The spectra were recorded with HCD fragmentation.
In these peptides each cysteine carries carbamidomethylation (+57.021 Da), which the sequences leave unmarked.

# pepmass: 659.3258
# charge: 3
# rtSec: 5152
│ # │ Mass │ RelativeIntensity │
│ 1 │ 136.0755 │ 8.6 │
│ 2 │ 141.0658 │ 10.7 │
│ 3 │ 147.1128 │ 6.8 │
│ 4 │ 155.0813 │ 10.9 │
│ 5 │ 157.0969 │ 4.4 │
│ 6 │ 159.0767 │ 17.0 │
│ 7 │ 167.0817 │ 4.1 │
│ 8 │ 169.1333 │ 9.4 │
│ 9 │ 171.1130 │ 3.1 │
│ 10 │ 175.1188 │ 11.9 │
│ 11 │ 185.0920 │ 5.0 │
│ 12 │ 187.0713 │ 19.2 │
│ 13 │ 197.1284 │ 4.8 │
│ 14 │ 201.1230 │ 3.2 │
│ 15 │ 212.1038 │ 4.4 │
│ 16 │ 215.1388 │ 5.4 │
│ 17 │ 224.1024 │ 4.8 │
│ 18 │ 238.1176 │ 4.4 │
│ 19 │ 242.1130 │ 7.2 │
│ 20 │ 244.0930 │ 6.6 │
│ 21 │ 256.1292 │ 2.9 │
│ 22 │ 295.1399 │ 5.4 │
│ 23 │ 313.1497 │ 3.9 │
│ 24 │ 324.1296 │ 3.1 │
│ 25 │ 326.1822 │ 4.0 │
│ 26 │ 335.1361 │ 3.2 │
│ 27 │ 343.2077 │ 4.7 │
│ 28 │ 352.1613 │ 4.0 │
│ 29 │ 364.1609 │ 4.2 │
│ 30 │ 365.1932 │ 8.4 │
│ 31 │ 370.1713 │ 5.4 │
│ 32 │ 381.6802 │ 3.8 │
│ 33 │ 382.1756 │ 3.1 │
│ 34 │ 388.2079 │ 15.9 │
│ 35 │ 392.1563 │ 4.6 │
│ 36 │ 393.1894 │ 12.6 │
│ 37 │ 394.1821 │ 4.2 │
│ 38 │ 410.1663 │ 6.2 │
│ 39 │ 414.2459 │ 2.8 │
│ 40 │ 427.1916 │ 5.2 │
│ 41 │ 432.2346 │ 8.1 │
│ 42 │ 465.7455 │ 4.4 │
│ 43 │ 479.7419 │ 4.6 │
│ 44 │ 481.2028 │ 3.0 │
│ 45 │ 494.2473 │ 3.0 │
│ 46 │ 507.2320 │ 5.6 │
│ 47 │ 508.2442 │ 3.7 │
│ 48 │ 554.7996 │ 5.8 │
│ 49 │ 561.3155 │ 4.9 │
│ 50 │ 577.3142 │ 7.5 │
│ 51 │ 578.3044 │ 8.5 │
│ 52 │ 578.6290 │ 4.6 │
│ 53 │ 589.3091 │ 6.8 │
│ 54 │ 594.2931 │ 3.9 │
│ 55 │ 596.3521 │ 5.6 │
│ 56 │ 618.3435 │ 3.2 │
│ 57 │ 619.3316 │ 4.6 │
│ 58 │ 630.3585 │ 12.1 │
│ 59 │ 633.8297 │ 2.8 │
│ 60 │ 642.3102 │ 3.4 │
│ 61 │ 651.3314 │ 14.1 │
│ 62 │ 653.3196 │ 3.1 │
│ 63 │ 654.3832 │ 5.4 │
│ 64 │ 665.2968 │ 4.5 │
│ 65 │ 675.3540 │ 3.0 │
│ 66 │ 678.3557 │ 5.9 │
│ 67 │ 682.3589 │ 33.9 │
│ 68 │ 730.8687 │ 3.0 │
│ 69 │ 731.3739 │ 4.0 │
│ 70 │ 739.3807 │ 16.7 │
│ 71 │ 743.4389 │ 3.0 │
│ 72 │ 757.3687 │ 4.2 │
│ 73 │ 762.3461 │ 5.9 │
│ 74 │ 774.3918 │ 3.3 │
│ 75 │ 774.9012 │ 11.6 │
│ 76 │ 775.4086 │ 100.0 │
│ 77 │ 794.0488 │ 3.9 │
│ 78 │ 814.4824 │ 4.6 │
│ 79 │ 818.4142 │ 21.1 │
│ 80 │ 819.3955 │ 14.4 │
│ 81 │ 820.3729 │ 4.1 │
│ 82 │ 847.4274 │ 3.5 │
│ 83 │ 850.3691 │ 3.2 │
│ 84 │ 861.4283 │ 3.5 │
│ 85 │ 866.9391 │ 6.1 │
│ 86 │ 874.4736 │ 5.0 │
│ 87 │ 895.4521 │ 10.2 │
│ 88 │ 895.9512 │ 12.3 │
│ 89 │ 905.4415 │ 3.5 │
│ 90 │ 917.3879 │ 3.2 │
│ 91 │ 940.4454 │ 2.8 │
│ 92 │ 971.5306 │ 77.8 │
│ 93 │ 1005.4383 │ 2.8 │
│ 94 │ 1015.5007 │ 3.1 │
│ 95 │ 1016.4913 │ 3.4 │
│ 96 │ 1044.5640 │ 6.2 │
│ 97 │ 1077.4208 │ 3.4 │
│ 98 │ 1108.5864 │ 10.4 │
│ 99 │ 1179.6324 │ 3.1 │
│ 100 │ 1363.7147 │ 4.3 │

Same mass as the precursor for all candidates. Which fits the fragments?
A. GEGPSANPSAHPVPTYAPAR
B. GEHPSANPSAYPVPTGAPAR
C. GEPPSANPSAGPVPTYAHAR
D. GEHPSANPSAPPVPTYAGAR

Candidate A. Matched fragment ions of the b and y series: 23 for A, 6 for B, 3 for C and 4 for D.

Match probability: 0.99
Fragment annotation: 175.1188 y1, 343.2077 y3, 414.2459 y4, 577.3142 y5, 678.3557 y6, 775.4086 y7, 388.2079 y7 2+, 874.4736 y8, 971.5306 y9, 1108.5864 y10, 554.7996 y10 2+, 1179.6324 y11, 633.8297 y12 2+, 1363.7147 y13, 682.3589 y13 2+, 739.3807 y14 2+, 774.9012 y15 2+, 818.4142 y16 2+, 866.9391 y17 2+, 895.4521 y18 2+, 187.0713 b2, 244.0930 b3, 1005.4383 b11, 326.1822 y3-NH3, 730.8687 y14-NH3 2+, 410.1663 b5-H2O, 481.2028 b6-H2O, 850.3691 b10-H2O, 159.0767 a2, 653.3196 precursor-H2O 3+, 155.0813 internal GP, 157.0969 internal PS-CO, 167.0817 internal PS-H2O, 169.1333 internal PV-CO, 185.0920 internal PS, 197.1284 internal PV, 212.1038 internal NP, 224.1024 internal GPS-H2O, 238.1176 internal PSA-H2O, 242.1130 internal GPS, 256.1292 internal PSA, 313.1497 internal GPSA, 370.1713 internal PSAN, 393.1894 internal PSAH, 589.3091 internal PSAHPV, 136.0755 immonium Y, 731.3739 y14-NH3 2+ isotope, 895.9512 y18 2+ isotope